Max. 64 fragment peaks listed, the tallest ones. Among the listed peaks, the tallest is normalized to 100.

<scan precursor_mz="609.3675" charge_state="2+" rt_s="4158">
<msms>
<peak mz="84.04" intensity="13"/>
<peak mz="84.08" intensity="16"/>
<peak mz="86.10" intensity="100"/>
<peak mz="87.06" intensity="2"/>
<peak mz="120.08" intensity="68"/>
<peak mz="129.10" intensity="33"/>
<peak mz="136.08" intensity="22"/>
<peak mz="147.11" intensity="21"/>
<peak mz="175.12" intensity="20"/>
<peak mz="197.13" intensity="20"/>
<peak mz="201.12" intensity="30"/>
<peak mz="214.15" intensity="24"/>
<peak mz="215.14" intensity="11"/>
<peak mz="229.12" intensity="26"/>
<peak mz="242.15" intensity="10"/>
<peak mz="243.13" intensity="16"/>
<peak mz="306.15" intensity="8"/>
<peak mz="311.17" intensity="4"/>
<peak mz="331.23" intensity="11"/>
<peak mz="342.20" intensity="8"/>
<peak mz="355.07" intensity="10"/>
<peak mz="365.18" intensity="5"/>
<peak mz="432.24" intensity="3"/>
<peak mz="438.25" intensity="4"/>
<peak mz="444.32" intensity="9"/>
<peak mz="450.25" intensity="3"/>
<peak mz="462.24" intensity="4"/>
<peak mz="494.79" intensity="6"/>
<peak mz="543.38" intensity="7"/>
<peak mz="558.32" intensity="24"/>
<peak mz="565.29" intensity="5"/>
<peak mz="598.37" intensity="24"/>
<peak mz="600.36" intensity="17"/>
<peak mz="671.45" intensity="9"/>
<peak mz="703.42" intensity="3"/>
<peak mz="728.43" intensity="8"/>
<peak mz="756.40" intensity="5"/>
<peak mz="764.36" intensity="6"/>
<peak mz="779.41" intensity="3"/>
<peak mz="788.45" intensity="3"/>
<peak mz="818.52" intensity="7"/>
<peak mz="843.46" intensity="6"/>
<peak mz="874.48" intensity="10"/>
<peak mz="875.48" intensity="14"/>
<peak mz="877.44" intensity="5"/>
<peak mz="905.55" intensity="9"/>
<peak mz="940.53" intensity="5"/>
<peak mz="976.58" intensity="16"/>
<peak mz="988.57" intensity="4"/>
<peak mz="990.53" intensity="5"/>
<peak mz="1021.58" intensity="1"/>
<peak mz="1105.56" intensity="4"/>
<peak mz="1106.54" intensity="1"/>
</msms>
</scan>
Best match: QLASFQVLALK
Match confidence: confident, 99%
Mods: none
Monoisotopic mass: 1216.7180 Da
Error: +2.0 ppm
Matched intensity: 55%
Cleavages seen: 8 of 10
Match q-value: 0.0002
Protein: Mdm2-binding protein (Mtbp, Q8BJS8)
Residues the ladder does not order: Q1-L2, A9-L10
Assignments:
y1: 147.11
y3: 331.23
y4: 444.32
y5: 543.38
y6: 671.45
y7: 818.52
y8: 905.55
y9: 976.58
b2: 242.15
y1-H2O: 129.10
b7-H2O: 756.40
b9-H2O: 940.53
a2: 214.15
p-H2O^2: 600.36
int ASF: 306.15
int SFQV: 462.24
imm Q-NH3: 84.04
imm K-NH3: 84.08
imm L/I: 86.10
imm F: 120.08

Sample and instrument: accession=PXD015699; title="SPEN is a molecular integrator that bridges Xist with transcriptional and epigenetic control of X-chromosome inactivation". In terms of species, the sample is from Mus musculus. Sample details: material: nuclear extract; extract: GFP-trap immunoprecipitate. Digested with trypsin. Spectra were recorded on Q Exactive HF-X using HCD fragmentation.